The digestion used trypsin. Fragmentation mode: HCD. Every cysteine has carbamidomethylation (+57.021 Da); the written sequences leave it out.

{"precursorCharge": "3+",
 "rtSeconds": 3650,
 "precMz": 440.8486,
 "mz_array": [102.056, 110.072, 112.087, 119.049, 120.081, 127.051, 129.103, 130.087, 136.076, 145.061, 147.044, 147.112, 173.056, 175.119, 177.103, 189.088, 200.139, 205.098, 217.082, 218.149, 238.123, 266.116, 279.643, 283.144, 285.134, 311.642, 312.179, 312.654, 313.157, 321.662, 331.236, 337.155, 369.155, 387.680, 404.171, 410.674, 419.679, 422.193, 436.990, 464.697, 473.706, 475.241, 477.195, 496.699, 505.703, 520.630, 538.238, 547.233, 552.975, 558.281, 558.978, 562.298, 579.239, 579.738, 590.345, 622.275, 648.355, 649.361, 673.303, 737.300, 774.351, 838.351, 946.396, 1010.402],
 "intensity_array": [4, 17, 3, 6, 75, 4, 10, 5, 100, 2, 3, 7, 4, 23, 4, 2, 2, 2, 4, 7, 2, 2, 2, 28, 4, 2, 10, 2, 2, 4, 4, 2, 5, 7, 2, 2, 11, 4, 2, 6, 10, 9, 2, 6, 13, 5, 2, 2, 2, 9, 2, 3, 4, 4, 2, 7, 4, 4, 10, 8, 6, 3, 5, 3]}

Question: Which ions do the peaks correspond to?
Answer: 110.07 is immonium H; 112.09 is immonium R-NH3; 120.08 is immonium F; 136.08 is immonium Y; 145.06 is GD-CO internal; 173.06 is GD internal; 175.12 is y1; 177.10 is FG-CO internal; 189.09 is DT-CO internal; 205.10 is FG internal; 217.08 is DT internal; 238.12 is y3^2; 279.64 is y4-CH4SO^2; 283.14 is a2; 311.64 is y4^2; 312.18 is y2; 337.16 is y5-CH4SO^2; 369.16 is y5^2; 387.68 is y6-CH4SO^2; 410.67 is y6-H2O^2; 419.68 is y6^2; 473.71 is y8-CH4SO^2; 475.24 is y3; 477.20 is y7^2; 496.70 is y8-H2O^2; 505.70 is y8^2; 558.28 is y4-CH4SO; 579.24 is y9^2; 579.74 is y9^2 iso1; 622.28 is y4; 673.30 is y5-CH4SO; 737.30 is y5; 774.35 is y6-CH4SO; 838.35 is y6; 946.40 is y8-CH4SO; 1010.40 is y8

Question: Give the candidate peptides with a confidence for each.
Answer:
1) YFGDTDM[Oxidation]YHR: high, 99%

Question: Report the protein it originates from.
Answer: DnaJ homolog subfamily B member 12 (DNAJB12, Q9NXW2), residues 345 to 354.

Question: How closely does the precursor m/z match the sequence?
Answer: The mass error is -0.1 ppm, as the calculated m/z is 440.8486.